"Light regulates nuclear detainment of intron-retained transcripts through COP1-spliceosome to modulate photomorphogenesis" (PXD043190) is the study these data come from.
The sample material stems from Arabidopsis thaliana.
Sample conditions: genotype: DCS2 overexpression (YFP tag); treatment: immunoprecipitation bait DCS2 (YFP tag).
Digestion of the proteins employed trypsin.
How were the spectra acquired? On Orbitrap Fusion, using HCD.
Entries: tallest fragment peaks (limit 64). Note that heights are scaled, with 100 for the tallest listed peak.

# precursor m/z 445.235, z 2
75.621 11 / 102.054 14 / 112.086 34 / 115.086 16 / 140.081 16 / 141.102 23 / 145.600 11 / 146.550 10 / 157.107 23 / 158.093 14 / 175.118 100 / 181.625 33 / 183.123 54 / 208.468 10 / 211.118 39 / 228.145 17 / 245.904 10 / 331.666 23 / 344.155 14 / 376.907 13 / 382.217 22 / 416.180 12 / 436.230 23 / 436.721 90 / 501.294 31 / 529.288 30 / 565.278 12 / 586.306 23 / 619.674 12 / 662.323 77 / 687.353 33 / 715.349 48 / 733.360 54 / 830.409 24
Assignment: RAPGFGER
Reliability: secure
Bond coverage: 7 of 7; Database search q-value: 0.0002; Protein's organism: Arabidopsis thaliana; Residues the ladder does not order: none
Annotation:
immonium E 102.054
immonium R-NH3 112.086
y1-H2O 157.107
y1-NH3 158.093
y1 175.118
b2-NH3 211.118
b2 228.145
y6(2+) 331.666
y3-NH3 344.155
b4 382.217
prec-H2O(2+) 436.230
prec-NH3(2+) 436.721
a5 501.294
b5 529.288
y5 565.278
b6 586.306
y6 662.323
a7 687.353
b7 715.349
y7 733.360